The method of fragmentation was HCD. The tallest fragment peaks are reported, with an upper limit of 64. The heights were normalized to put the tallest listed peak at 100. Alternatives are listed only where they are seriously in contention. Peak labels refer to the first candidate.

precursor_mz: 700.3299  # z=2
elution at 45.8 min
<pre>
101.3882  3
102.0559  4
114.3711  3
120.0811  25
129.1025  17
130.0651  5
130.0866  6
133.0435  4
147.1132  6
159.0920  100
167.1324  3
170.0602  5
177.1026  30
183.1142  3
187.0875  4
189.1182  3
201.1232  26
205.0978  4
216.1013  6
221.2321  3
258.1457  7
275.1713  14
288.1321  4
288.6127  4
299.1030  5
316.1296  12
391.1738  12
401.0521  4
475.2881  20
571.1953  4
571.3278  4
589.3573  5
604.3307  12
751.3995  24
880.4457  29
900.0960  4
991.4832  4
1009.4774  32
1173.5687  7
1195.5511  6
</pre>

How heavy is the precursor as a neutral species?
Multiplying (m/z − 1.00728) by 2 gives a neutral mass of 1398.645 Da.

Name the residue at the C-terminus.
K = lysine.

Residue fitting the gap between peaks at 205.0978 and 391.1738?
Observed 186.0760, residue mass 186.0793, matched to tryptophan (W).

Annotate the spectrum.
102.06: imm E | 120.08: imm F | 129.10: y1-H2O | 130.09: y1-NH3 | 147.11: y1 | 159.09: imm W | 177.10: a2 | 183.11: int. SL-H2O | 187.09: b2-H2O | 201.12: int. SL | 205.10: b2 | 258.15: y2-NH3 | 275.17: y2 | 288.13: int. WE-CO | 316.13: int. WE | 391.17: b3 | 475.29: y4 | 604.33: y5 | 751.40: y6 | 880.45: y7 | 991.48: y8-H2O | 1009.48: y8 | 1195.55: y9

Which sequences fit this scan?
GFWEEFESLQK
Match probability: 99%
Alternative assignments: none

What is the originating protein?
Tyrosine-protein phosphatase non-receptor type 6 (PTPN6, P29350), residues 243 to 253.

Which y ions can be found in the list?
y1, y2, y4, y5, y6, y7, y8 and y9.

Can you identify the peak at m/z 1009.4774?
The peak at m/z 1009.4774 is assigned to y8, which represents the last 8 residues (EEFESLQK), charge 1+.

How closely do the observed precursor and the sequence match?
Theoretical m/z 700.3301; mass error -0.2 ppm.